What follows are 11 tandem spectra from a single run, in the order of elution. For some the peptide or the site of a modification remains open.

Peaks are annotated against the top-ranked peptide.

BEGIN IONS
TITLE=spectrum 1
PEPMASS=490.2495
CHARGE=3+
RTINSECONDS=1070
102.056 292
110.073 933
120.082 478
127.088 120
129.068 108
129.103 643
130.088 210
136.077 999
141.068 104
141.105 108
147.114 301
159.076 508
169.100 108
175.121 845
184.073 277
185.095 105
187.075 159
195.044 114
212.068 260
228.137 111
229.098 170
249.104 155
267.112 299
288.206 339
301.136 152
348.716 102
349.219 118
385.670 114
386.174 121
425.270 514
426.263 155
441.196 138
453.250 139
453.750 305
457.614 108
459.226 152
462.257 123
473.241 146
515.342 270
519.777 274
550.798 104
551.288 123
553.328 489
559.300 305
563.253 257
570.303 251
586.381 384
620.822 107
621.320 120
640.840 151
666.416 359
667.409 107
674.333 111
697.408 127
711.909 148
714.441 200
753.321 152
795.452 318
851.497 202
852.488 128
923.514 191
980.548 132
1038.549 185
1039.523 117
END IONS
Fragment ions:
175.121,y1 +R
288.206,y2 +I
425.270,y3 +H
553.328,y4 +Q
666.416,y5 +L
795.452,y6 +E
923.514,y7 +Q
462.257,y7^2
1038.549,y8 +D
519.777,y8^2
570.303,y9^2 +T
620.822,y10^2 +T
229.098,b2 +NN
453.250,y7-18^2
453.750,y7-17^2
212.068,b2-17
102.056,imm. E
110.073,imm. H
621.320,y10^2 M+1
Ranked matches: {"NNTTDQELQHIR": "secure, 99%"}

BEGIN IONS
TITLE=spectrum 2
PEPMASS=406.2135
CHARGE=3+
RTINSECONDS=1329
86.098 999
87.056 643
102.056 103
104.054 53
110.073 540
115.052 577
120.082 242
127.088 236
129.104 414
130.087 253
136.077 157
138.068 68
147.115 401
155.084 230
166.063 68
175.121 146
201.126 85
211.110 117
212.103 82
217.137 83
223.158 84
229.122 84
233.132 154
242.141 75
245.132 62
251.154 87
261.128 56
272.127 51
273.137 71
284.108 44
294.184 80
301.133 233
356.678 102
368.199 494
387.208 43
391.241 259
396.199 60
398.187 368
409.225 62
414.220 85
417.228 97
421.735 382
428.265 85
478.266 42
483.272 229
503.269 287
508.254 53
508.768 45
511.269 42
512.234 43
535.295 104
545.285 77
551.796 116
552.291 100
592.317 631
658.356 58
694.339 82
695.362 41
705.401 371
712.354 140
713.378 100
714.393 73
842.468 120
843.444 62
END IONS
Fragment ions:
147.115,y1 +K
294.184,y2 +F
391.241,y3 +P
478.266,y4 +S
535.295,y5 +G
592.317,y6 +G
705.401,y7 +I
842.468,y8 +H
421.735,y8^2
503.269,y9^2 +Y
551.796,y10^2 +P
368.199,y10^3
387.208,y11^3 +G
115.052,b2 +GG
212.103,b3 +P
512.234,b5 +YH
129.104,y1-18
130.087,y1-17
87.056,a2
127.088,int GP-28
155.084,int GP
217.137,int PF-28
223.158,int HI-28
233.132,int PY-28
245.132,int PF
251.154,int HI
261.128,int PY
273.137,int YH-28
301.133,int YH
398.187,int PYH
414.220,int YHI
86.098,imm. L/I
110.073,imm. H
120.082,imm. F
136.077,imm. Y
Ranked matches: {"GGPYHIGGSPFK": "secure, 99%"}

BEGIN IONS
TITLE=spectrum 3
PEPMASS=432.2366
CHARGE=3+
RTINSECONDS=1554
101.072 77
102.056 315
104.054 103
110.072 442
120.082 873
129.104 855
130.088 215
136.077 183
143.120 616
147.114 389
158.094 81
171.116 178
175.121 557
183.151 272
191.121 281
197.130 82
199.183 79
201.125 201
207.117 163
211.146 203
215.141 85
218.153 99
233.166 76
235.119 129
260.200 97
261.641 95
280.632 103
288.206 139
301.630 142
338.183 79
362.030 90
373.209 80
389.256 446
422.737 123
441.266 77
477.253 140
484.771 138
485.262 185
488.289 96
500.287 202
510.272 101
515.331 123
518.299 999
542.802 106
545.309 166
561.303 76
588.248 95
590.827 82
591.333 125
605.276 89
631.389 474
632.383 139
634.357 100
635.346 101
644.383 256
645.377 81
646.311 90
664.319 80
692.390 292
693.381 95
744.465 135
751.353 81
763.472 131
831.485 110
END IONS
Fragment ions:
175.121,y1 +R
288.206,y2 +L
389.256,y3 +T
518.299,y4 +E
631.389,y5 +I
744.465,y6 +I
831.485,y7 +S
590.827,y10^2 +PDH
664.319,b6
158.094,y1-17
500.287,y4-18
646.311,b6-18
338.183,int HSI
102.056,imm. E
110.072,imm. H
Ranked matches: {"NPDHSIIETLR": "secure, 99%"}

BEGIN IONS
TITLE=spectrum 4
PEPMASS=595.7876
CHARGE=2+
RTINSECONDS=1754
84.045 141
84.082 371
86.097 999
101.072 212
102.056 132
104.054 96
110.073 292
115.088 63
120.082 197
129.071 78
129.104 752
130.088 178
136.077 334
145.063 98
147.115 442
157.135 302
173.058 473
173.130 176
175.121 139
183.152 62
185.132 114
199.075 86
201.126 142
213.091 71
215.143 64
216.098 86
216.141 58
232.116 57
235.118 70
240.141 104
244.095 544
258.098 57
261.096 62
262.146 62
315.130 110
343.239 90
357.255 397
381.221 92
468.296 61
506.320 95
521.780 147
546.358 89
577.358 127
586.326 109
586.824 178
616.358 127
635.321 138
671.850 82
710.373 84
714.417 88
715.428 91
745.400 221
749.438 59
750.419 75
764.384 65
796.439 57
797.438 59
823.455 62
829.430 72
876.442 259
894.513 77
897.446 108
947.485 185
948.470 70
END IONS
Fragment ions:
147.115,y1 +K
357.255,y3 +PL
616.358,y5 +MQ
745.400,y6 +E
876.442,y7 +M
947.485,y8 +A
173.058,b2 +DG
244.095,b3 +A
315.130,b4 +A
129.104,y1-18
130.088,y1-17
145.063,a2
216.098,a3
84.045,imm. E-18
84.082,imm. K-17
86.097,imm. L/I
101.072,imm. Q
102.056,imm. E
104.054,imm. M
Ranked matches: {"DGAAMEMQPLK": "secure, 99%"}

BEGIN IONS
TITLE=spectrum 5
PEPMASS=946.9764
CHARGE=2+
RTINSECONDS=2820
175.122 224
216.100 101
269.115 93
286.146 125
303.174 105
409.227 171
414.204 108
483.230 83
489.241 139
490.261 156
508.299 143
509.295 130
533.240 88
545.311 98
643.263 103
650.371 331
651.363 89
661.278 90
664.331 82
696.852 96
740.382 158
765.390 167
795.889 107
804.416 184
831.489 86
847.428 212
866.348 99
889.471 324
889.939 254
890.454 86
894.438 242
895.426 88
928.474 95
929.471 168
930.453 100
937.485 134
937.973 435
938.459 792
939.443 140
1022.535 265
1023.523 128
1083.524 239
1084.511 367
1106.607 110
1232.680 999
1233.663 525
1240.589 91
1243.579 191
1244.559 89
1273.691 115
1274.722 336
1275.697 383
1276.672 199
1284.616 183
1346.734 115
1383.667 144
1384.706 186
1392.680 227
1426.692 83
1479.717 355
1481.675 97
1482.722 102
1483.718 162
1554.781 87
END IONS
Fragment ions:
175.122,y1 +R
303.174,y2 +Q
650.371,y5 +SFL
765.390,y6 +D
894.438,y7 +E
1022.535,y8 +K
1232.680,y10 +PI
1392.680,y11 +C[Carbamidomethyl]
696.852,y11^2
1479.717,y12 +S
740.382,y12^2
804.416,y13^2 +Q
889.471,y15^2 +GL
414.204,b4
661.278,b6 +SC[Carbamidomethyl]
1243.579,b11
795.889,b14^2 +SFL
286.146,y2-17
269.115,b3-17
483.230,b5-18
643.263,b6-18
937.973,p-18^2
938.459,p-17^2
216.100,int QS
Ranked matches: {"N[Deamidated]GLQSC[Carbamidomethyl]PIKEDSFLQR": "probable, 95%"}

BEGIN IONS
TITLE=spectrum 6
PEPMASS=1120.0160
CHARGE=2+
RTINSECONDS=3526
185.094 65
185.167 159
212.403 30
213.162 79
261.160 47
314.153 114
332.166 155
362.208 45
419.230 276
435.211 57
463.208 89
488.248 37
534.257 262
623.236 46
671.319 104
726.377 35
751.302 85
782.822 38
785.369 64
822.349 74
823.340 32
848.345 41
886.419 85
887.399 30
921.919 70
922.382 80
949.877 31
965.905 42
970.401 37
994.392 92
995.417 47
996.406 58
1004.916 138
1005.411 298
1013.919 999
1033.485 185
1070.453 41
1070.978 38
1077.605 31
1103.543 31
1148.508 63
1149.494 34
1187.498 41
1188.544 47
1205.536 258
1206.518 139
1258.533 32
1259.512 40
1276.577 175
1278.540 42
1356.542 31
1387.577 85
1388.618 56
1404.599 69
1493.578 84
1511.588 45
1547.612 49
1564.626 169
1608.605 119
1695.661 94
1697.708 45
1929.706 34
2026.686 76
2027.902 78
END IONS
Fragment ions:
261.160,y3 +GGK
362.208,y4 +T
419.230,y5 +G
534.257,y6 +N[Deamidated]
671.319,y7 +H
785.369,y8 +N
886.419,y9 +T
1033.485,y10 +F
1148.508,y11 +D
1205.536,y12 +G
1276.577,y13 +A
1404.599,y14 +Q
1564.626,y15 +C[Carbamidomethyl]
782.822,y15^2
1695.661,y16 +M
848.345,y16^2
1013.919,y19^2 +PSF
1070.453,y20^2 +I
213.162,b2 +VI
1206.518,b11
1187.498,y12-18
1258.533,y13-18
1259.512,y13-17
1387.577,y14-17
1547.612,y15-17
1004.916,y19-18^2
1005.411,y19-17^2
1188.544,b11-18
185.167,a2
185.094,int PS
314.153,int PSF-18
332.166,int PSF
463.208,int PSFM
623.236,int PSFMC[Carbamidomethyl]
751.302,int PSFMC[Carbamidomethyl]Q
Ranked matches: {"VIPSFMC[Carbamidomethyl]QAGDFTNHN[Deamidated]GTGGK": "secure, 99%"}

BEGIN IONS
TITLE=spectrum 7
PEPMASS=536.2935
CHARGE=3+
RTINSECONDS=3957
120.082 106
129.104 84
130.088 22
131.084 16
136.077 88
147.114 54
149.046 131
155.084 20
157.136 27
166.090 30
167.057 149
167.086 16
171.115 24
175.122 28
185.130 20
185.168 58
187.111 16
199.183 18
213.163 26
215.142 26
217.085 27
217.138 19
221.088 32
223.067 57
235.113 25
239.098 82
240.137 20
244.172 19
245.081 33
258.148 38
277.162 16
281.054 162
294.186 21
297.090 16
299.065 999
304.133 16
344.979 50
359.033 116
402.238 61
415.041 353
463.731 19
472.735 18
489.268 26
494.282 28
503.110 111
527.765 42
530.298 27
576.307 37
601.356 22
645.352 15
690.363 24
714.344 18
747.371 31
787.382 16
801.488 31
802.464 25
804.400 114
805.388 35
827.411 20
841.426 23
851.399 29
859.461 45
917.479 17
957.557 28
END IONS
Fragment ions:
147.114,y1 +K
402.238,y4 +PSA
489.268,y5 +S
576.307,y6 +S
690.363,y7 +N
747.371,y8 +G
804.400,y9 +G
917.479,y10 +L
129.104,y1-18
130.088,y1-17
787.382,y9-17
304.133,b3-18
530.298,b5-18
131.084,a2
136.077,imm. Y
Ranked matches: {"ASYLLAALGGNSSPSAK": "probable, 90%"}

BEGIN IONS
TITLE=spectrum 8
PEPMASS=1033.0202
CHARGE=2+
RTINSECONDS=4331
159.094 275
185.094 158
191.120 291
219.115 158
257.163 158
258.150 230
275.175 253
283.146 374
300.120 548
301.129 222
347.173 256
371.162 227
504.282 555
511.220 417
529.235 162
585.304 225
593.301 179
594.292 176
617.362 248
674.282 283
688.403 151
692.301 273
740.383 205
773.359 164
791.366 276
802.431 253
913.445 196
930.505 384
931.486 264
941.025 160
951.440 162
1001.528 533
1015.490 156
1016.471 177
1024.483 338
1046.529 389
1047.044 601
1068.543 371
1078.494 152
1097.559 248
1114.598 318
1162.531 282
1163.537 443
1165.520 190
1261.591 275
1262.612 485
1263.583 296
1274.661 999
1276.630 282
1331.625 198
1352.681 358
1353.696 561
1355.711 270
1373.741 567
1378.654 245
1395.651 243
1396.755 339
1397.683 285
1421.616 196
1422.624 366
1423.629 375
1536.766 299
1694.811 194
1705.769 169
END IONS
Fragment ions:
275.175,y2 +QK
504.282,y5 +GTA
617.362,y6 +L
688.403,y7 +A
802.431,y8 +N
930.505,y9 +Q
1001.528,y10 +A
1274.661,y12 +C[Carbamidomethyl]L
1373.741,y13 +V
1536.766,y14 +Y
185.094,b2 +PS
300.120,b3 +D
371.162,b4 +A
529.235,b6 +GT
692.301,b7 +Y
791.366,b8 +V
1263.583,b12
257.163,y2-18
258.150,y2-17
1355.711,y13-18
511.220,b6-18
674.282,b7-18
773.359,b8-18
1024.483,p-17^2
Ranked matches: {"PSDAGTYVC[Carbamidomethyl]LAQNALGTAQK": "secure, 99%"}

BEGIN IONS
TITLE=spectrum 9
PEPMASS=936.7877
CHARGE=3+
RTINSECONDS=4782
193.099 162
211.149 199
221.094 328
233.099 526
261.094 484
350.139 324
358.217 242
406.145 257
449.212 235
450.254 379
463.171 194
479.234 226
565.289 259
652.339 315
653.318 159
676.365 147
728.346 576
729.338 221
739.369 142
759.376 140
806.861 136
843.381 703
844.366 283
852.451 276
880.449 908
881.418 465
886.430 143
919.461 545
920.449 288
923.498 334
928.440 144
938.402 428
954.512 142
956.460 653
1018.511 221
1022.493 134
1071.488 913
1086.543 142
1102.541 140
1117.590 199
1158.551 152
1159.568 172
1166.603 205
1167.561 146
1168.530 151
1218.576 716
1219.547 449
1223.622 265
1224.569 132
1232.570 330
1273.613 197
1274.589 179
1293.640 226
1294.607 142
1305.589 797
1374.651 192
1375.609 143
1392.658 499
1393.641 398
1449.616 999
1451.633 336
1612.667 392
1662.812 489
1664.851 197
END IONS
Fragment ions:
479.234,y4
739.369,y6 +FI
1102.541,y9 +SQ[Deamidated]F
1159.568,y10 +G
1273.613,y11 +N
1374.651,y12 +T
676.365,b7
1223.622,b13
759.376,b16-18^2
Ranked matches: {"HTGPGILSM[Oxidation]ANAGPNTNGSQ[Deamidated]FFIC[Carbamidomethyl]TAK": "uncertain, 40%", "HTGPGILSM[Oxidation]ANAGPNTN[Deamidated]GSQFFIC[Carbamidomethyl]TAK": "outside chance, 5%", "HTGP[Oxidation]GILSMANAGPNTNGSQ[Deamidated]FFIC[Carbamidomethyl]TAK": "outside chance, 5%", "HTGPGILSM[Oxidation]AN[Deamidated]AGPNTNGSQFFIC[Carbamidomethyl]TAK": "outside chance, 5%"}
Positional isomers that this scan does not fully resolve.

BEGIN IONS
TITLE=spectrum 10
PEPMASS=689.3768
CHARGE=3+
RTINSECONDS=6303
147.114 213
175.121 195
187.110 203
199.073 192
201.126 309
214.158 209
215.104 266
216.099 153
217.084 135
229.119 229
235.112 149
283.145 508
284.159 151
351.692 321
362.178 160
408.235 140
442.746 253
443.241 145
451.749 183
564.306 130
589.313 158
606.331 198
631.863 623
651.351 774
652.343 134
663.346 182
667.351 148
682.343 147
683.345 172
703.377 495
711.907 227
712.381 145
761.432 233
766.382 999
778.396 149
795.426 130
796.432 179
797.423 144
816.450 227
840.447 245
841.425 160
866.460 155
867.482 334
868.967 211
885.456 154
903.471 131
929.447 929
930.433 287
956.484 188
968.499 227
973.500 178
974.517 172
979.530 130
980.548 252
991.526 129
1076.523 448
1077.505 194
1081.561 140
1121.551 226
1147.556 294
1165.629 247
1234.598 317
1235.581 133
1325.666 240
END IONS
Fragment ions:
175.121,y1 +R
703.377,y7
840.447,y8 +H
968.499,y9 +Q
1081.561,y10 +L
711.907,y13^2 +EVI
761.432,y14^2 +V
868.967,y16^2 +SQ
217.084,b2 +ES
589.313,y11-17^2
816.450,y15-18^2
199.073,b2-18
Ranked matches: {"ESLSQVEVILQHSAADIAR": "probable, 90%"}

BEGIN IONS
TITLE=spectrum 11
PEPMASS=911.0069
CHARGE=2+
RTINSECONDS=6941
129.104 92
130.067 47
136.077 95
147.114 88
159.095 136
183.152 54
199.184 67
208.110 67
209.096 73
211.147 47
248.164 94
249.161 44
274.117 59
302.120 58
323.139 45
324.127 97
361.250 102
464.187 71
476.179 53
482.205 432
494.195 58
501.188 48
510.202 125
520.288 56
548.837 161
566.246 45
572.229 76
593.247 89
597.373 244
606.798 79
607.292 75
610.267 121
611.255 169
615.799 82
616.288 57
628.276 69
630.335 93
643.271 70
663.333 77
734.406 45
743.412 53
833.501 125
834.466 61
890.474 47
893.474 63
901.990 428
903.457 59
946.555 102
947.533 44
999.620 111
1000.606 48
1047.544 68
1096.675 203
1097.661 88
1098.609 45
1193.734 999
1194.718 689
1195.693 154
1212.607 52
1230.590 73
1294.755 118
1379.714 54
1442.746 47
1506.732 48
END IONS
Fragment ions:
147.114,y1 +K
248.164,y2 +T
361.250,y3 +L
999.620,y9
1096.675,y10 +P
548.837,y10^2
1193.734,y11 +P
597.373,y11^2
1294.755,y12 +T
628.276,b5
129.104,y1-18
208.110,b2-18
209.096,b2-17
323.139,b3-18
324.127,b3-17
510.202,b4-17
610.267,b5-18
611.255,b5-17
1230.590,b11-18
1442.746,b13-18
901.990,p-18^2
159.095,imm. W
Ranked matches: {"QPDWTPPPEVTLVLTK": "probable, 90%"}

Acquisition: Species sampled: Homo sapiens. Urea lysis, FASP trypsin digestion; nanoLC (EASY nLC 1200, 30 cm C18, 150 min gradient) on Q Exactive HF-X, data-dependent acquisition, HCD top 60. Protease used: trypsin. Dissociation method: HCD.